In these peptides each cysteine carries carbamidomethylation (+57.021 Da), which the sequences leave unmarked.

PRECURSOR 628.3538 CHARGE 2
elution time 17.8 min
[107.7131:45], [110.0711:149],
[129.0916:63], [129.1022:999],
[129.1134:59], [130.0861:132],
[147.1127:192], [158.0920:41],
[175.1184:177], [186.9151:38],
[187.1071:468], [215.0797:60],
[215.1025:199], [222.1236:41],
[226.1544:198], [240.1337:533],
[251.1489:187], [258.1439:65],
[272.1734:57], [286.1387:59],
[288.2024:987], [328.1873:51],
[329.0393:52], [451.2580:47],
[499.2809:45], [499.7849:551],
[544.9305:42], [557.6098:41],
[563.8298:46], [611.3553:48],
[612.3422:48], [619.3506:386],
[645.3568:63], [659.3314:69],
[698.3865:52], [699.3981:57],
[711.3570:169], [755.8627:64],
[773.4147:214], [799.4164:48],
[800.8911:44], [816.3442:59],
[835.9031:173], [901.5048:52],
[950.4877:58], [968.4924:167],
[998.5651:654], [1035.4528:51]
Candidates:
1. EKPKQELDLR, very high
Chemical formula: C54H94N16O18
Theoretical neutral mass: 1254.6932 Da
Protein's organism: Nasonia vitripennis
Precursor neutral mass: 1254.693 Da
Order not shown by the fragments: E6-D8
Peak annotations:
m/z 129.1134: imm. R
m/z 158.0920: y1-NH3
m/z 175.1184: y1
m/z 226.1544: internal-KP
m/z 240.1337: b2-H2O
m/z 258.1439: b2
m/z 288.2024: y2
m/z 451.2580: y7++
m/z 499.2809: y4-NH3
m/z 499.7849: y8++
m/z 563.8298: y9++
m/z 611.3553: b5
m/z 619.3506: precursor-H2O++
m/z 645.3568: y5
m/z 773.4147: y6
m/z 901.5048: y7
m/z 950.4877: b8-H2O
m/z 968.4924: b8
m/z 998.5651: y8

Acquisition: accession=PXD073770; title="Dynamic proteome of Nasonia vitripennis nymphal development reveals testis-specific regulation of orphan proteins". Sample origin: Nasonia vitripennis. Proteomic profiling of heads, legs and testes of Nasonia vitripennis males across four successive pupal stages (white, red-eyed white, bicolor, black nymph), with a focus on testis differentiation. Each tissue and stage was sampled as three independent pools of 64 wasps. The enzyme used for digestion was trypsin. The measurements were made on Q Exactive HF.